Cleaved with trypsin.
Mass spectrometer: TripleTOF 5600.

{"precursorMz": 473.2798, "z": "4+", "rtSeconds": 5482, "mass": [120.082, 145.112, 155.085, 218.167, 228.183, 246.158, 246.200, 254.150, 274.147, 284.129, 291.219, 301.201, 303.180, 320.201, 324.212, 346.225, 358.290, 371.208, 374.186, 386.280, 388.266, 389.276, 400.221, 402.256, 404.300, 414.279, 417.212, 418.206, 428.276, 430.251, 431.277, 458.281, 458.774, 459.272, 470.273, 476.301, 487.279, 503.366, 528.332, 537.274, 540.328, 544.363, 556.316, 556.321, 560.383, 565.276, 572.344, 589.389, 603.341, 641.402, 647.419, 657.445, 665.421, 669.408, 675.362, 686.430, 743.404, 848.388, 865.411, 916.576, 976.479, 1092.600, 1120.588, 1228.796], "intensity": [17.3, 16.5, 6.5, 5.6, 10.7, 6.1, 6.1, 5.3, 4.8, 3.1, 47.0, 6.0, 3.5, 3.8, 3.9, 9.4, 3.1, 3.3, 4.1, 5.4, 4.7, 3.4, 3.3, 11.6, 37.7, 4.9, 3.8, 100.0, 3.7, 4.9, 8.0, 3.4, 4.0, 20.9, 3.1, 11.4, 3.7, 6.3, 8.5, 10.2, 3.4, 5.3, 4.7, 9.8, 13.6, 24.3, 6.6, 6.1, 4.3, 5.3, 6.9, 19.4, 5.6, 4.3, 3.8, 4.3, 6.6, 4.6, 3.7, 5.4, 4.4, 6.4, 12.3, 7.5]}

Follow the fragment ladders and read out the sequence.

Precursor at m/z 473.2798 and 4+, hence neutral mass 1889.090 Da.

Reading from the C-terminal end, the y series starts at water plus a proton (19.018):
y1 291.219: +272.201 = K(+144.10)
y2 404.300: +113.081 = L/I
y3 503.366: +99.066 = V
y4 560.383: +57.017 = G
y5 657.445: +97.062 = P
y? 1228.796: +571.351 = a gap of unknown composition
Step from the last y ion to MH+: 661.30 = a gap of unknown composition

b-ion series, N-terminus onward, starting at 1.007 (a proton):
b1 246.158: +245.151 = T with the terminal +144.10
b2 303.180: +57.022 = G
b3 418.206: +115.026 = D
b4 565.276: +147.070 = F
b? 848.388: +283.112 = a gap of unknown composition
b? 1120.588: +272.200 = K(+144.10)

Across the two ladders, b 565.276 to the complement of y 1228.796: 97.03 = P
Across the two ladders, b 848.388 to the complement of y 1228.796: 186.08 = a gap that could be W, or A + D, or E + G
Across the two ladders, b 1120.588 to the complement of y 657.445: 113.07 = L/I

These singly charged ions give only part of the sequence: (+144.10)-TGDFP<gap 186.08>K(+144.10)LPGVLK(+144.10). L stands for leucine or isoleucine, which have the same mass.

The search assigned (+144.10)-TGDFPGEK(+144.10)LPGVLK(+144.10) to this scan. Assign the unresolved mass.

186.08 = GE (calculated 186.064)
The whole peptide comes to 1889.099 Da, against 1889.090 measured.

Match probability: 0.99
Peak assignments: 120.082 [imm. F] | 246.158 [b1+] | 254.150 [internal PGV] | 291.219 [y1+] | 303.180 [b2+] | 404.300 [y2+] | 418.206 [b3+] | 459.272 [internal GEK(+144.10)] | 503.366 [y3+] | 556.321 [internal PGEK(+144.10)] | 560.383 [y4+] | 565.276 [b4+] | 657.445 [y5+] | 669.408 [internal PGEK(+144.10)L] | 848.388 [b7+] | 1092.600 [a8+] | 1120.588 [b8+] | 1228.796 [y9+]